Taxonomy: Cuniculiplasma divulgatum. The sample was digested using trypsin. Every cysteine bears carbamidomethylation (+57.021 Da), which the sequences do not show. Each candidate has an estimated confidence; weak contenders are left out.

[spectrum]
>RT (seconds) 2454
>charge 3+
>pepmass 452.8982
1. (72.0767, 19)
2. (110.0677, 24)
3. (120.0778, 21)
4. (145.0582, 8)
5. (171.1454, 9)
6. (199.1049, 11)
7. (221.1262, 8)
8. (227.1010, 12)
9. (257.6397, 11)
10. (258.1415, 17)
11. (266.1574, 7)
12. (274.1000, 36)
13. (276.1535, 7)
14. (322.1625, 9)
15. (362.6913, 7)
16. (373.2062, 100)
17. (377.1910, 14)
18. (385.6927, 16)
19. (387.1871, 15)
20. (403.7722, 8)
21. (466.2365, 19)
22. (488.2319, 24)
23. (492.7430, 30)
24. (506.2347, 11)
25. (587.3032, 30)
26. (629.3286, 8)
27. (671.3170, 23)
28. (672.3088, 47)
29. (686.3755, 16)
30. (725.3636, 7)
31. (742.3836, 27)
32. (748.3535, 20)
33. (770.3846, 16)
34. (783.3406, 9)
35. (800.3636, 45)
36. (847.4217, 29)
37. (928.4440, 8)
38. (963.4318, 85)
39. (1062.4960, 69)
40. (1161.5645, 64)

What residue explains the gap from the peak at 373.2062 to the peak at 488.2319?
The two peaks differ by 115.0257; this matches aspartate (D), residue mass 115.0269.

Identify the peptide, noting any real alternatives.
HKEFEVVDPEK
Reliability: confident
Not ruled out: none

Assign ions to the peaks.
258.1415 -> y2-H2O | 266.1574 -> b2 | 276.1535 -> y2 | 373.2062 -> y3 | 377.1910 -> b3-H2O | 385.6927 -> b6^2 | 488.2319 -> y4 | 492.7430 -> b8^2 | 587.3032 -> y5 | 671.3170 -> b5 | 686.3755 -> y6 | 742.3836 -> a6 | 770.3846 -> b6